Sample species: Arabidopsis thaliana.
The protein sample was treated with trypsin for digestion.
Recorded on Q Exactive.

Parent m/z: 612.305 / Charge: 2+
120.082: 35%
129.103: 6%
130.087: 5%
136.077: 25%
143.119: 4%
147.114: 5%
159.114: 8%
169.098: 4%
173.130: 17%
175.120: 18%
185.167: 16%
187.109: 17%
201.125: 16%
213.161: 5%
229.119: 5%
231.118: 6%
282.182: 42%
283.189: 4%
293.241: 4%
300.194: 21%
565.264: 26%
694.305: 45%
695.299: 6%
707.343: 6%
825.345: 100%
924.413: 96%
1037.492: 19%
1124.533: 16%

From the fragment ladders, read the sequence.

Neutral mass 1222.595 Da (precursor m/z 612.305, 2+).

y-ion ladder, read starting at the C-terminus, from H2O plus a proton (19.018):
y1 175.120: +156.102 = R
y ion 565.264: +390.144 = residues not identified by this step
y ion 694.305: +129.041 = E
y ion 825.345: +131.040 = M
y ion 924.413: +99.068 = V
y ion 1037.492: +113.079 = L/I
y ion 1124.533: +87.041 = S
Last y ion to MH+: 99.07 = V

b ions read from the N-terminal end; the starting point is a proton (1.007):
b2 187.109: +186.102 = a mass that would fit S + V
b3 300.194: +113.085 = L/I

Putting the steps together: VSLVME<390.144>R. This is not a full sequence. I and L are not distinguished.

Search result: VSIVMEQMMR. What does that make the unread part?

390.144: QMM, 390.140 by calculation
The peptide's calculated mass is 1222.587 Da.

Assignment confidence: near certain, 99%
Explained peaks: a2 (159.114); b2-H2O (169.098); int(SI-CO) (173.130); y1 (175.120); int(IV-CO) (185.167); b2 (187.109); int(SI) (201.125); int(IV) (213.161); int(VM) (231.118); b3-H2O (282.182); b3 (300.194); y4 (565.264); y5 (694.305); y6 (825.345); y7 (924.413); y8 (1037.492); y9 (1124.533)